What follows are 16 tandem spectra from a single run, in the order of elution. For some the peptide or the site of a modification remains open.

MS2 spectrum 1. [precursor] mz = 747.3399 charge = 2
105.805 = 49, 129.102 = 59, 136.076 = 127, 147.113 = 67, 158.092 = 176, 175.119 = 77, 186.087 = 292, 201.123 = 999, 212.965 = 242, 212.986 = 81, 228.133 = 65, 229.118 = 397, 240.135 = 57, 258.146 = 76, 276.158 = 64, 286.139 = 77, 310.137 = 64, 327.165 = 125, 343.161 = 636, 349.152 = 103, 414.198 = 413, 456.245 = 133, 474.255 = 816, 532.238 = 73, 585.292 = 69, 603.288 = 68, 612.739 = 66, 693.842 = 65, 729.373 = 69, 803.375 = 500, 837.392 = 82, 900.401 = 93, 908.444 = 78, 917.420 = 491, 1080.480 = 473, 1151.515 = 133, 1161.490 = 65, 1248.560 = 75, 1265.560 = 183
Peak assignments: 147.113 -> y1, 276.158 -> y2, 474.255 -> y4, 803.375 -> y7, 917.420 -> y8, 1080.480 -> y9, 1151.515 -> y10, 1265.560 -> y11, 229.118 -> b2, 343.161 -> b3, 414.198 -> b4, 129.102 -> y1-18, 258.146 -> y2-18, 456.245 -> y4-18, 585.292 -> y5-18, 900.401 -> y8-17, 532.238 -> y9-17(2+), 201.123 -> a2, 158.092 -> internal-NA-28, 186.087 -> internal-NA, 228.133 -> internal-IN, 349.152 -> internal-NAY, 136.076 -> Imm-Y
What it could be:
- DINAYNGE(me)EPTEK, 80%
- DINAYNGEE(me)PTEK, 10%

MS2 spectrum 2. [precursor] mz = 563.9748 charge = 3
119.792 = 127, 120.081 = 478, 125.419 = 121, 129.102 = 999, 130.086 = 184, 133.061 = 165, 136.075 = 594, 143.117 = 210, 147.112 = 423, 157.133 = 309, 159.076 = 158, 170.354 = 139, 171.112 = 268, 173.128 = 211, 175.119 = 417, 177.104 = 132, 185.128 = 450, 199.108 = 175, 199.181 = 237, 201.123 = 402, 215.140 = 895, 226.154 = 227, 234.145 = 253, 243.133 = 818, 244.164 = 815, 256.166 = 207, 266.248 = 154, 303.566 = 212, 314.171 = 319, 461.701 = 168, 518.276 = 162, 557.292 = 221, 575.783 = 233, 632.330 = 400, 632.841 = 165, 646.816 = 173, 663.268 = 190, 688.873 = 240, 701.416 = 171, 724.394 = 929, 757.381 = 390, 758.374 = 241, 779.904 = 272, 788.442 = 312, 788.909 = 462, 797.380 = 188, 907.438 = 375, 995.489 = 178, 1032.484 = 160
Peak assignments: 147.112 -> y1, 244.164 -> y2, 907.438 -> y7, 518.276 -> y8(2+), 575.783 -> y9(2+), 632.330 -> y10(2+), 688.873 -> y11(2+), 724.394 -> y12(2+), 788.909 -> y13(2+), 243.133 -> b2, 314.171 -> b3, 129.102 -> y1-18, 130.086 -> y1-17, 226.154 -> y2-18, 779.904 -> y13-18(2+), 215.140 -> a2, 157.133 -> internal-AL-28, 185.128 -> internal-AL, 136.075 -> Imm-Y
What it could be:
- IQ(deam)ALLDKYNEEKPK, 99%

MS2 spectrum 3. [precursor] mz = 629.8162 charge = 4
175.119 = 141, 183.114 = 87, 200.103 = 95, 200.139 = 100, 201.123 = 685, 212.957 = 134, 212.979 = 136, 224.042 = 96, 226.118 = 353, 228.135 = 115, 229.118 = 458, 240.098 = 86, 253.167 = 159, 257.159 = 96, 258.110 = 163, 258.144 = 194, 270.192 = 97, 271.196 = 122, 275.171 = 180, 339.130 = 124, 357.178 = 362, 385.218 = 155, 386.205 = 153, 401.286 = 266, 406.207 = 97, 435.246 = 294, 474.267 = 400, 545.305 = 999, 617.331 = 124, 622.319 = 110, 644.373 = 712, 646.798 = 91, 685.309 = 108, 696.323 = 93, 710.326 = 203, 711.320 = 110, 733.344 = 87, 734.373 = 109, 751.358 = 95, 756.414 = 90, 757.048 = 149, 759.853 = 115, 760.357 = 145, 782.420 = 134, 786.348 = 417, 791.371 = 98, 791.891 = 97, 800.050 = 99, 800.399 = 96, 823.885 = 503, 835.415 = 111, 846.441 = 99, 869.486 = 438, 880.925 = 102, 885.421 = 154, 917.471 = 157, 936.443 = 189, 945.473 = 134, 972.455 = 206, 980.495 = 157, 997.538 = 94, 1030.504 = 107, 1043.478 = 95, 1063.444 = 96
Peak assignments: 275.171 -> y2, 474.267 -> y4, 545.305 -> y5, 644.373 -> y6, 869.486 -> y8, 435.246 -> y8(2+), 997.538 -> y9, 617.331 -> y11(2+), 734.373 -> y13(2+), 835.415 -> y15(2+), 1030.504 -> y18(2+), 229.118 -> b2, 357.178 -> b3, 846.441 -> b7, 917.471 -> b8, 710.326 -> b12(2+), 759.853 -> b13(2+), 823.885 -> b14(2+), 936.443 -> b16(2+), 257.159 -> y2-18, 258.144 -> y2-17, 385.218 -> y3-18, 386.205 -> y3-17, 791.371 -> y14-17(2+), 201.123 -> a2, 200.103 -> internal-AQ, 200.139 -> internal-QV-28, 226.118 -> internal-QP, 228.135 -> internal-QV, 240.098 -> internal-EQ-18, 258.110 -> internal-EQ, 760.357 -> b13(2+) M+1
What it could be:
- VEQVKFDAMSM(ox)HVQPQVAAQQK with an M+1 precursor, 85%
- VEQVKFDAM(ox)SMHVQPQVAAQQK with an M+1 precursor, 10%

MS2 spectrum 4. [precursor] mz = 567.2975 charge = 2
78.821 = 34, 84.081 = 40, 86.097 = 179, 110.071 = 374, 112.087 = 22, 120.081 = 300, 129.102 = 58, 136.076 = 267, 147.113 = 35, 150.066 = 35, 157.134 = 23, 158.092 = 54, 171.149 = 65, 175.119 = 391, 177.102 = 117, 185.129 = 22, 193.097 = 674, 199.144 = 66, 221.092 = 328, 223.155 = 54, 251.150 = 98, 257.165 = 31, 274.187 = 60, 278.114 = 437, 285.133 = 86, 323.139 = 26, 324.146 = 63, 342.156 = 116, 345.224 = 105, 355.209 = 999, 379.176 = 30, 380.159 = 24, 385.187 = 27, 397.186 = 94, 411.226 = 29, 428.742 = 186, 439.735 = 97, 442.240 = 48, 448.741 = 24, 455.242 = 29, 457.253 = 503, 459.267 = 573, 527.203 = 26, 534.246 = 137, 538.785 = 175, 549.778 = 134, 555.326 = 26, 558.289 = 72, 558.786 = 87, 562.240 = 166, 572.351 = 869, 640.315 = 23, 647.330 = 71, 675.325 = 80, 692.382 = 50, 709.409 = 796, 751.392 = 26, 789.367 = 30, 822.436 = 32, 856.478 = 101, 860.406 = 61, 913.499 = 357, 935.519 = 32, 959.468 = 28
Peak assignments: 175.119 -> y1, 274.187 -> y2, 345.224 -> y3, 459.267 -> y4, 572.351 -> y5, 709.409 -> y6, 355.209 -> y6(2+), 856.478 -> y7, 428.742 -> y7(2+), 913.499 -> y8, 457.253 -> y8(2+), 538.785 -> y9(2+), 221.092 -> b2, 278.114 -> b3, 562.240 -> b5, 675.325 -> b6, 789.367 -> b7, 860.406 -> b8, 959.468 -> b9, 158.092 -> y1-17, 442.240 -> y4-17, 555.326 -> y5-17, 692.382 -> y6-17, 448.741 -> y8-17(2+), 193.097 -> a2, 534.246 -> a5, 647.330 -> a6, 558.289 -> prec-18(2+), 558.786 -> prec-17(2+), 223.155 -> internal-HL-28, 251.150 -> internal-HL, 285.133 -> internal-FH, 342.156 -> internal-GFH, 455.242 -> internal-GFHL, 86.097 -> Imm-L/I, 110.071 -> Imm-H, 112.087 -> Imm-R-17, 120.081 -> Imm-F, 136.076 -> Imm-Y
What it could be:
- GYGFHLNAVR, 99%

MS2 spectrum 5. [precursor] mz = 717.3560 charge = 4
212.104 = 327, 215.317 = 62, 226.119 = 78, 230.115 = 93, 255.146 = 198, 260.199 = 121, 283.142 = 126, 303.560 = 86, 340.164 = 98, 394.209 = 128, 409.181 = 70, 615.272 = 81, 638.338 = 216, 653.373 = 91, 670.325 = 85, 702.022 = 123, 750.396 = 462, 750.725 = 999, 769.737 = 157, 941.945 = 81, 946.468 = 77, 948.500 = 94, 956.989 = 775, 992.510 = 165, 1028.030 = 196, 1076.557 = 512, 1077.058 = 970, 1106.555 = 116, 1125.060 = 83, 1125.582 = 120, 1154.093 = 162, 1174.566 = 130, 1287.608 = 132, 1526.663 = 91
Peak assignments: 956.989 -> y16(2+), 638.338 -> y16(3+), 992.510 -> y17(2+), 1028.030 -> y18(2+), 1076.557 -> y19(2+), 1125.060 -> y20(2+), 750.396 -> y20(3+), 212.104 -> b3, 283.142 -> b4, 340.164 -> b5, 409.181 -> b6-18, 255.146 -> a4, 226.119 -> internal-GPA, 750.725 -> y20(3+) M+1, 1077.058 -> y19(2+) M+1
What it could be:
- GGPAGSMGPPAAPSSFRPEDELEHLTKK with an M+3 precursor, 90%

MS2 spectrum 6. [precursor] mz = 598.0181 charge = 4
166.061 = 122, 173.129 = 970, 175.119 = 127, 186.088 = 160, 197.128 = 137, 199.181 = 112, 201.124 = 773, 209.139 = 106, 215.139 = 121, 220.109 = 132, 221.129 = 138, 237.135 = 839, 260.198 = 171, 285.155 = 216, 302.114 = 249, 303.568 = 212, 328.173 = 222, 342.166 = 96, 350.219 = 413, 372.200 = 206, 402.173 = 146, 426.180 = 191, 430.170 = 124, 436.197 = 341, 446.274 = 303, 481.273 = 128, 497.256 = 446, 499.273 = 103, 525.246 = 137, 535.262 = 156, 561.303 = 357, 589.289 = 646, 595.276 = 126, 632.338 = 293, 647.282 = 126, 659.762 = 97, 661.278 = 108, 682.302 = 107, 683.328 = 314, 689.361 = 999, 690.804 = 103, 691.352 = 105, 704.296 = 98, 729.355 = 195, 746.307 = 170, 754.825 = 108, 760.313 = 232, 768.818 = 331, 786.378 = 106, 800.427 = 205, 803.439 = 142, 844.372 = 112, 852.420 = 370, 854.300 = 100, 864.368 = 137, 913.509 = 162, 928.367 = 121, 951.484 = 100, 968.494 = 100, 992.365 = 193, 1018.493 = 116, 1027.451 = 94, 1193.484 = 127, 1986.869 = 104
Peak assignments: 260.198 -> y2, 446.274 -> y3, 561.303 -> y4, 632.338 -> y5, 689.361 -> y6, 852.420 -> y7, 237.135 -> b2, 350.219 -> b3, 497.256 -> b4, 683.328 -> b5, 342.166 -> b5(2+), 704.296 -> b11(2+), 768.818 -> b12(2+), 844.372 -> y14-18(2+), 760.313 -> b12-17(2+), 209.139 -> a2, 430.170 -> internal-GADW
What it could be:
- VHIM(ox)WPNDHC(pam)SEYGADWLK with an M+1 precursor, 98%

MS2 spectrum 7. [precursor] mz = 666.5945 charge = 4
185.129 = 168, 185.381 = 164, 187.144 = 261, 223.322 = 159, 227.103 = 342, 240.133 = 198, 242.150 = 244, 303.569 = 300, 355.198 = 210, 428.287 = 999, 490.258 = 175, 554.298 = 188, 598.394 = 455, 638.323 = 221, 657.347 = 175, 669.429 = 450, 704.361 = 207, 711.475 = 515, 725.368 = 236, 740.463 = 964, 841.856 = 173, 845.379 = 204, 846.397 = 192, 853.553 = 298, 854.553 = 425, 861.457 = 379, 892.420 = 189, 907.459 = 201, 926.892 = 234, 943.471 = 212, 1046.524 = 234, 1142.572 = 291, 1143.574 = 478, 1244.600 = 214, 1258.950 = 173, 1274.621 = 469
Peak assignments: 861.457 -> y7, 1046.524 -> y9, 1274.621 -> y11, 845.379 -> y15(2+), 598.394 -> b6, 711.475 -> b7, 943.471 -> b18-17(2+)
What it could be:
- VKASVLIVYGDQDPMGQTSFEHLK with an M+1 precursor, 90%

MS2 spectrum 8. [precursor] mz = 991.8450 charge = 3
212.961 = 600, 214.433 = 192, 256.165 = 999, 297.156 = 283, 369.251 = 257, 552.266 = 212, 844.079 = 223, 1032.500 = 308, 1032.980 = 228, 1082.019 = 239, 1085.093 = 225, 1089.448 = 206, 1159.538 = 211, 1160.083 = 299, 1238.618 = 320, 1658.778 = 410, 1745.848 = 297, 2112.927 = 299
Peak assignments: 552.266 -> y4, 1745.848 -> y15, 1238.618 -> y23(2+), 256.165 -> b3, 369.251 -> b4, 297.156 -> internal-PAQ
What it could be:
- IAALQSAGVVVSMSPAQLGTTM(ox)YKEFEK with an M+1 precursor, 45%
- IAALQSAGVVVSM(ox)SPAQLGTTMYKEFEK with an M+1 precursor, 10%

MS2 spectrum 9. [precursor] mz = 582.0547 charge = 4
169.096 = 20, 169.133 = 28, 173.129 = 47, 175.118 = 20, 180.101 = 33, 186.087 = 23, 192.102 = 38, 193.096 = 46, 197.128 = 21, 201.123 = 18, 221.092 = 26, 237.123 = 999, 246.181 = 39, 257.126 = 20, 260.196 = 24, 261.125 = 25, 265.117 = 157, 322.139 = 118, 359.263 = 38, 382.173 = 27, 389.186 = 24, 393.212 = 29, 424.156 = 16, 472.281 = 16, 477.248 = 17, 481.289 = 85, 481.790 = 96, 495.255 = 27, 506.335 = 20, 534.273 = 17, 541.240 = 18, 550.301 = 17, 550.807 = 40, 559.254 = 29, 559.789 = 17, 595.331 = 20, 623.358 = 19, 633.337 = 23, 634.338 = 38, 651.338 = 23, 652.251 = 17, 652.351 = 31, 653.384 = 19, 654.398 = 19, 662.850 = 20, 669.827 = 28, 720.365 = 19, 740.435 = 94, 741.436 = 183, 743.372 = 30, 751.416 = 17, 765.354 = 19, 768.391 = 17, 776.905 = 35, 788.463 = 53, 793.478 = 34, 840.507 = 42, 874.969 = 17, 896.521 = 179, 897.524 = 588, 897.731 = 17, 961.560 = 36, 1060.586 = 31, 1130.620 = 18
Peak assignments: 260.196 -> y2, 788.463 -> y6, 1130.620 -> y9, 634.338 -> y10(2+), 662.850 -> y11(2+), 720.365 -> y12(2+), 776.905 -> y13(2+), 874.969 -> y15(2+), 261.125 -> b2, 389.186 -> b3, 768.391 -> y13-17(2+), 197.128 -> b2-64, 559.254 -> b5-18
What it could be:
- LM(ox)QSTPVIDGHNDLPW(kyn)QLLK, 35%

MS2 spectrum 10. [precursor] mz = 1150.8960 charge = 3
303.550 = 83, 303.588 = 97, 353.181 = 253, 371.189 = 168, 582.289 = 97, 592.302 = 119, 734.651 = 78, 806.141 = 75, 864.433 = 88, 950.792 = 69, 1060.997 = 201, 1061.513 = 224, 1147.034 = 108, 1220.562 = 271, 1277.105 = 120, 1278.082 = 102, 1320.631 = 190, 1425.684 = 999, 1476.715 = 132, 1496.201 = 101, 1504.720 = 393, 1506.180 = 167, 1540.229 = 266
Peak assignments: 592.302 -> y11(2+), 864.433 -> y16(2+), 1060.997 -> y19(2+), 1147.034 -> y21(2+), 1220.562 -> y22(2+), 1277.105 -> y23(2+), 1320.631 -> y24(2+), 1425.684 -> y26(2+), 1504.720 -> y28(2+), 1540.229 -> y29(2+), 371.189 -> b3, 1496.201 -> y28-17(2+), 353.181 -> b3-18, 582.289 -> b6-18
What it could be:
- ELQAGTPLSLFGDTYESQVMVHGQGSSEGLRR with an M+1 precursor, 90%

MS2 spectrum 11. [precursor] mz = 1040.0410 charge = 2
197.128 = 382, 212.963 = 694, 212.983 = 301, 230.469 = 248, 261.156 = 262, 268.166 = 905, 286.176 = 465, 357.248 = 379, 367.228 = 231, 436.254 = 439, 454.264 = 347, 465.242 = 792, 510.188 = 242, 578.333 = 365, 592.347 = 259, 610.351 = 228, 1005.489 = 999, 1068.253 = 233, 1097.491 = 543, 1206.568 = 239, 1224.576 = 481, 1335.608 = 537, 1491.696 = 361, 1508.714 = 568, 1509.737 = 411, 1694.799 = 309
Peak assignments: 261.156 -> y2, 465.242 -> y4, 578.333 -> y5, 1224.576 -> y11, 1508.714 -> y14, 1694.799 -> y16, 286.176 -> b3, 1206.568 -> y11-18, 1335.608 -> y12-17, 1491.696 -> y14-17, 197.128 -> b2-18, 268.166 -> b3-18, 367.228 -> b4-18, 454.264 -> b5-18, 610.351 -> b7-18
What it could be:
- LTAVSVGVQGSGWGW(ox)LGFNK, 20%
- LTAVSVGVQGSGW(ox)GWLGFNK, 20%

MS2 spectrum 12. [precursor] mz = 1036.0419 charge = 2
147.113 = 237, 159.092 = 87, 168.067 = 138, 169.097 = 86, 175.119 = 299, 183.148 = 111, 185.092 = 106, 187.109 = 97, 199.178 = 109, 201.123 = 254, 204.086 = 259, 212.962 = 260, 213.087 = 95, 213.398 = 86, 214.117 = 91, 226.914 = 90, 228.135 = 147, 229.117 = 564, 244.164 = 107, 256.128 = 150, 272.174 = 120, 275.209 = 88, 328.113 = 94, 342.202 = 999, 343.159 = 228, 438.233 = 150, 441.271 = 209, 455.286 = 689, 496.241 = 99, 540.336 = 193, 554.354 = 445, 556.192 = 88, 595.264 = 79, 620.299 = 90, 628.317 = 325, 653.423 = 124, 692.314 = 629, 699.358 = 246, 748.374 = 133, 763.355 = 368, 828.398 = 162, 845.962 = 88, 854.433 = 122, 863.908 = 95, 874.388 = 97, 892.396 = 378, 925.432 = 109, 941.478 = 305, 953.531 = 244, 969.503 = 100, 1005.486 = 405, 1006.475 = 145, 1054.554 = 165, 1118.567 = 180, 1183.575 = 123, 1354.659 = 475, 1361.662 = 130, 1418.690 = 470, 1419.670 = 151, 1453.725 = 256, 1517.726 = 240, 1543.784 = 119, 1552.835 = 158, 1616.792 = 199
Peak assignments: 175.119 -> y1, 595.264 -> y4, 692.314 -> y5, 763.355 -> y6, 892.396 -> y7, 1005.486 -> y8, 1118.567 -> y9, 1361.662 -> y11, 1517.726 -> y13, 1616.792 -> y14, 229.117 -> b2, 342.202 -> b3, 455.286 -> b4, 554.354 -> b5, 653.423 -> b6, 953.531 -> b9, 874.388 -> y7-18, 201.123 -> a2, 169.097 -> internal-AP, 159.092 -> Imm-W
What it could be:
- DILIVVGNEIIEAPMAW(diox)R, 55%
- DILIVVGNEIIEAPM(diox)AWR, 35%

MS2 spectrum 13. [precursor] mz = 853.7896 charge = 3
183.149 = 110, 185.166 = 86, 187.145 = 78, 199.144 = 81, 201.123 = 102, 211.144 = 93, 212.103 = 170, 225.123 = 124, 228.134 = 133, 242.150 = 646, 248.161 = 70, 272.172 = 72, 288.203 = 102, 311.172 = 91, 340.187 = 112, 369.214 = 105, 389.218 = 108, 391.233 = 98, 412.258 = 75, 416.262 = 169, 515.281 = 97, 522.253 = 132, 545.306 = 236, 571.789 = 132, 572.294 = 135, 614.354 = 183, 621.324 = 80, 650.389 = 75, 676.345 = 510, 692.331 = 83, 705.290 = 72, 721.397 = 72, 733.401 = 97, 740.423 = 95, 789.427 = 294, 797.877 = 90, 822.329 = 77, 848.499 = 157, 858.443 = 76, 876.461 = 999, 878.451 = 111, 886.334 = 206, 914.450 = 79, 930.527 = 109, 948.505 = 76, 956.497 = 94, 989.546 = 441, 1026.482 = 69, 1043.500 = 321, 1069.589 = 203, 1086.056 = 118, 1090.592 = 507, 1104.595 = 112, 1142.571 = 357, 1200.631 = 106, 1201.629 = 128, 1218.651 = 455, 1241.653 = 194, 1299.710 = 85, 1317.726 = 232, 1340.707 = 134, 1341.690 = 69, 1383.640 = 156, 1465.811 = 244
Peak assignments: 288.203 -> y2, 416.262 -> y3, 545.306 -> y4, 676.345 -> y5, 789.427 -> y6, 876.461 -> y7, 989.546 -> y8, 1090.592 -> y9, 1218.651 -> y10, 1317.726 -> y11, 515.281 -> b5, 614.354 -> b6, 914.450 -> b9, 1043.500 -> b10, 522.253 -> b10(2+), 1142.571 -> b11, 571.789 -> b11(2+), 621.324 -> b12(2+), 1340.707 -> b13, 858.443 -> y7-18, 1200.631 -> y10-18, 1201.629 -> y10-17, 1299.710 -> y11-18, 1026.482 -> b10-17, 199.144 -> internal-VV, 201.123 -> internal-LS, 228.134 -> internal-VQ, 242.150 -> internal-QL, 572.294 -> b11(2+) M+1
What it could be:
- TAKDVVENGEVVVQTLSLMEQLR with an M+1 precursor, 99%

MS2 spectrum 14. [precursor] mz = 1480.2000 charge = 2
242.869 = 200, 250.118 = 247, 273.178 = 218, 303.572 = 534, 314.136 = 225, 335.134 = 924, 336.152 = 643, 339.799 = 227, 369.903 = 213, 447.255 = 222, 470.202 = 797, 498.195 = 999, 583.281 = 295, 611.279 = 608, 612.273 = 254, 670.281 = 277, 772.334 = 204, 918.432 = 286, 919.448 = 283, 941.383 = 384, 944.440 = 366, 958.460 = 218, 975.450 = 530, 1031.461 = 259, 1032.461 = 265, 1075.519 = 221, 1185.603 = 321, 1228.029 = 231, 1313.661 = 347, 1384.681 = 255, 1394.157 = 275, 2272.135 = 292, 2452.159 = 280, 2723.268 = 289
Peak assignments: 336.152 -> y3, 670.281 -> y6, 918.432 -> b8, 975.450 -> b9, 1185.603 -> b11, 1313.661 -> b12, 1031.461 -> b18(2+), 1075.519 -> y19-18(2+), 772.334 -> b7-18, 335.134 -> internal-YGN, 447.255 -> internal-GYLL, 498.195 -> internal-YGNY
What it could be:
- LDTTETEKGPIQSM(ox)FFGYLLYGNYPG with an M+2 precursor, 90%

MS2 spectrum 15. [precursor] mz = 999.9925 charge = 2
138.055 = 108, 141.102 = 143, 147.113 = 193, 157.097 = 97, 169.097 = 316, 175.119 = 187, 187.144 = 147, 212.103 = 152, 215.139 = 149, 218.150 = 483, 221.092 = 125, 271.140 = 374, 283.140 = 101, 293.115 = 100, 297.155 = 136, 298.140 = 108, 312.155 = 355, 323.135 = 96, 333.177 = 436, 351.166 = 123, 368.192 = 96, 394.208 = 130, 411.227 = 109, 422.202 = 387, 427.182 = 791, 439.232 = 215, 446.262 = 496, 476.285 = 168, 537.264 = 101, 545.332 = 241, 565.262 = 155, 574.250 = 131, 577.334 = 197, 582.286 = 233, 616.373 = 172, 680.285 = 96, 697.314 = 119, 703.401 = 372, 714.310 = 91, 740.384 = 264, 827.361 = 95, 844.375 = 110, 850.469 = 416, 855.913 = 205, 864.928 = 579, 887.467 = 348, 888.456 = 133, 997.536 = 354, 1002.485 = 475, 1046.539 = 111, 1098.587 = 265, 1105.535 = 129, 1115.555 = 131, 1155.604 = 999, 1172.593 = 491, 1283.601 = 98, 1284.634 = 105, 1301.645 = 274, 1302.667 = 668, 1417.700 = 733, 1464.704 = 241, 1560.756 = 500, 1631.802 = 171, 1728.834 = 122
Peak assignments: 147.113 -> y1, 218.150 -> y2, 333.177 -> y3, 446.262 -> y4, 545.332 -> y5, 616.373 -> y6, 703.401 -> y7, 850.469 -> y8, 997.536 -> y9, 1098.587 -> y10, 1155.604 -> y11, 1302.667 -> y12, 1417.700 -> y13, 1560.756 -> y14, 1631.802 -> y15, 1728.834 -> y16, 864.928 -> y16(2+), 157.097 -> b2, 271.140 -> b3, 368.192 -> b4, 439.232 -> b5, 582.286 -> b6, 697.314 -> b7, 844.375 -> b8, 855.913 -> y16-18(2+), 351.166 -> b4-17, 422.202 -> b5-17, 565.262 -> b6-17, 680.285 -> b7-17, 827.361 -> b8-17, 141.102 -> internal-PA-28, 169.097 -> internal-PA, 212.103 -> internal-NP, 283.140 -> internal-NPA, 312.155 -> internal-PAE(me), 427.182 -> internal-PAE(me)D, 574.250 -> internal-PAE(me)DF
What it could be:
- VGNPAE(me)DFGTFFSAVIDAK, 90%

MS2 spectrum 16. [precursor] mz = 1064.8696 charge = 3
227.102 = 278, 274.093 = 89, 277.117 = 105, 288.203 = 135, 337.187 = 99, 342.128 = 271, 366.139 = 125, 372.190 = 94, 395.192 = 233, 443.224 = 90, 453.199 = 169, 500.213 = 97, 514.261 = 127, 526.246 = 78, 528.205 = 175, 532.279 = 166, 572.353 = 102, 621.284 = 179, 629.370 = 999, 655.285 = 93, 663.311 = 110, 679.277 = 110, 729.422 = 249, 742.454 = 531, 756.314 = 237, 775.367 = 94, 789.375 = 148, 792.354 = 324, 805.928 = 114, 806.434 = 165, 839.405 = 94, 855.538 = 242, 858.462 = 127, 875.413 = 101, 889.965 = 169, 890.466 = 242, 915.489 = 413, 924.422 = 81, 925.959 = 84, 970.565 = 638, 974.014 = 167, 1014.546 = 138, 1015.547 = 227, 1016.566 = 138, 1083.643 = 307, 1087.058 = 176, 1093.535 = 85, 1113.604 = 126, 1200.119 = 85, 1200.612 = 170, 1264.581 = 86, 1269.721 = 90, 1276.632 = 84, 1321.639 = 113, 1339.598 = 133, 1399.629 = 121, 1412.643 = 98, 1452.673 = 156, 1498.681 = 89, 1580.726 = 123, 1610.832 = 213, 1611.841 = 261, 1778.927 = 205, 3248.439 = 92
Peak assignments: 288.203 -> y2, 572.353 -> y5, 629.370 -> y6, 742.454 -> y7, 855.538 -> y8, 970.565 -> y9, 1083.643 -> y10, 1269.721 -> y11, 1610.832 -> y14, 805.928 -> y14(2+), 1778.927 -> y16, 889.965 -> y16(2+), 974.014 -> y18(2+), 1087.058 -> y20(2+), 1200.119 -> y22(2+), 277.117 -> b2, 532.279 -> b5, 663.311 -> b6, 792.354 -> b7, 1412.643 -> b13, 1580.726 -> b15, 1321.639 -> y24-17(2+), 372.190 -> b3-18, 443.224 -> b4-18, 514.261 -> b5-18, 227.102 -> internal-EP, 337.187 -> internal-PAPA, 342.128 -> internal-PDE, 395.192 -> internal-PEPA, 453.199 -> internal-EPEP, 528.205 -> internal-PDEW, 621.284 -> internal-PEPEPA, 756.314 -> internal-PDEWLD, 806.434 -> y14(2+) M+1, 890.466 -> y16(2+) M+1, 1200.612 -> y22(2+) M+1, 1611.841 -> y14 M+1
What it could be:
- EFLAAMEPEPEPAPAPDEWLDILGNGLLR with an M+2 precursor, 99%

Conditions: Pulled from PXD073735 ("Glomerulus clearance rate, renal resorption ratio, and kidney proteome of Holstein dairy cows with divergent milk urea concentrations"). Taxon: Bos taurus. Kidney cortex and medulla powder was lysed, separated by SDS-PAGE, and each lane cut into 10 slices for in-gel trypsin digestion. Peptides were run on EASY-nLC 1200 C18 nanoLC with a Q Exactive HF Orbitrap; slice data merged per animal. The sample: strain: German Holstein; material: kidney cortex and medulla; medium: total mixed ration, 15% crude protein. Digestion protease: trypsin. Acquired on Q Exactive HF.